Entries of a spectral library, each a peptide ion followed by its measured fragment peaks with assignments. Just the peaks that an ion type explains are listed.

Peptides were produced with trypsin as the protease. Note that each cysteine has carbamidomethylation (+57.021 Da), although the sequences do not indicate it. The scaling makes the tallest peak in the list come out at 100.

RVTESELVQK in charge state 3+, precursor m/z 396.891
102.055; I=27 [Imm-E]
120.080; I=19 [b2-NH3(2+)]
256.173; I=24 [b2]
258.147; I=44 [y2-NH3]
275.171; I=33 [y2]
339.206; I=17 [b3-H2O]
357.219; I=22 [b3]
374.236; I=57 [y3]
469.237; I=19 [b4-NH3]
486.272; I=62 [b4]
487.331; I=30 [y4]
555.292; I=79 [b5-H2O]
573.290; I=81 [b5]
616.359; I=20 [y5]
674.344; I=27 [a6]
684.324; I=18 [b6-H2O]
702.334; I=100 [b6]
703.406; I=32 [y6]
815.412; I=20 [b7]
ID confidence: confident